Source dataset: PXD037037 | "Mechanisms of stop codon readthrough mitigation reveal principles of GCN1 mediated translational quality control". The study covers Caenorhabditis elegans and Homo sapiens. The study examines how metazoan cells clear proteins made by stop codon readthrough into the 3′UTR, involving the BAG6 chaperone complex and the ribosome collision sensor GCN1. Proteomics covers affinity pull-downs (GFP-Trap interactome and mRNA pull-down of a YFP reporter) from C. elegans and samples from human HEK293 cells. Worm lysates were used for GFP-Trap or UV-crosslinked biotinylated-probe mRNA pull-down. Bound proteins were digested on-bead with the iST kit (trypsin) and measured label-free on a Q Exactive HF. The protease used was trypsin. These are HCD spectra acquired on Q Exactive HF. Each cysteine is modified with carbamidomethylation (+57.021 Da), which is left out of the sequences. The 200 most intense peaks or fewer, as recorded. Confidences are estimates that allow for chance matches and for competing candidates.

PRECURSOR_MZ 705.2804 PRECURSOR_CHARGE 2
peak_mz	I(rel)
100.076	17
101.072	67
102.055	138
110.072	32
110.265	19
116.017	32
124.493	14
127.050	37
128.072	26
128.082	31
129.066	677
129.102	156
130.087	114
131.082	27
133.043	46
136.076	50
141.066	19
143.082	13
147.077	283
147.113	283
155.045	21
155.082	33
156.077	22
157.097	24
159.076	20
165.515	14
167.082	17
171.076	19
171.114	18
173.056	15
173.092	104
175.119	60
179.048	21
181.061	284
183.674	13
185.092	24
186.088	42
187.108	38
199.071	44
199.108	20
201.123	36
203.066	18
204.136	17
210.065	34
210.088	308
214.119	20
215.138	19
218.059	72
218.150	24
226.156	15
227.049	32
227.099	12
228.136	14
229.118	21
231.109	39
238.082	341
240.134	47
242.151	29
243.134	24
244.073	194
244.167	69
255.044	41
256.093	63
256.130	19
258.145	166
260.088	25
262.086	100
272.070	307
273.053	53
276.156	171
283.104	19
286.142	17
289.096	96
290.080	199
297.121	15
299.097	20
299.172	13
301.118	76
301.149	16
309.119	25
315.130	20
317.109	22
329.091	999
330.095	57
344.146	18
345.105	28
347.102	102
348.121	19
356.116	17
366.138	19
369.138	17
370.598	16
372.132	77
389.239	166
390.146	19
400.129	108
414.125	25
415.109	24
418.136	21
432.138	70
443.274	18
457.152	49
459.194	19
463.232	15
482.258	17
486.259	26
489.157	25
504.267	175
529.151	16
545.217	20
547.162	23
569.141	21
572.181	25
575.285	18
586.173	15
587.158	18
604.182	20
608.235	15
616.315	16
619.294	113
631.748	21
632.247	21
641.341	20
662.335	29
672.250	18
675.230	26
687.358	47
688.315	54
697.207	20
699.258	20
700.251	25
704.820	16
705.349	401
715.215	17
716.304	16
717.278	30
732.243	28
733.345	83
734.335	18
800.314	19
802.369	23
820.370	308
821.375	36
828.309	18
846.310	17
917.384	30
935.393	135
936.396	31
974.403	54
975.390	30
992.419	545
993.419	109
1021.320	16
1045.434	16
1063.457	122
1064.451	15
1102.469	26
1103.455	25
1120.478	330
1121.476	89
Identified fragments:
y1 +K: 147.113
y2 +E: 276.156
y3 +L: 389.239
y4 +D: 504.267
y5 +D: 619.294
y7 +SN: 820.370
y8 +D: 935.393
y9 +G: 992.419
y10 +A: 1063.457
y11 +G: 1120.478
b2 +EC: 290.080
b3 +G: 347.102
b4 +A: 418.136
b10: 1021.320
y1-18: 129.102
y1-17: 130.087
y2-18: 258.145
y4-18: 486.259
y6-17: 716.304
y8-18: 917.384
y8-18(2+): 459.194
y9-18: 974.403
y9-17: 975.390
y11-18: 1102.469
y11-17: 1103.455
y12-18(2+): 631.748
b2-18: 272.070
b3-18: 329.091
b4-18: 400.129
b5-18: 457.152
b6-18: 572.181
a1: 102.055
a2: 262.086
a4: 390.146
int. GA-28: 101.072
int. GA: 129.066
int. GD: 173.056
int. GAG: 186.088
int. DL-28: 201.123
int. DS: 203.066
int. LE-28: 215.138
int. CG: 218.059
int. DL: 229.118
int. LE: 243.134
int. GDS: 260.088
int. CGA: 289.096
int. DSN-18: 299.097
int. DSN: 317.109
int. DDL: 344.146
int. NDD: 345.105
int. DSND: 432.138
immonium C(cam): 133.043
b3-18 M+1: 330.095
y12-18(2+) M+1: 632.247
y7 M+1: 821.375
y8 M+1: 936.396
y9 M+1: 993.419
y10 M+1: 1064.451
y11 M+1: 1121.476
Proposed peptides:
* ECGAGDSNDDLEK | 0.99
Modified residues: only the fixed ones
Formula: C53H84N16O27S
Calculated mass: 1408.5413 Da
Mass error: +3.5 ppm
Matched intensity: 61%
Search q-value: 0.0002
From protein: Sodium/potassium-transporting ATPase subunit beta-1 (nkb-1, Q93235)
Precursor neutral mass: 1408.546 Da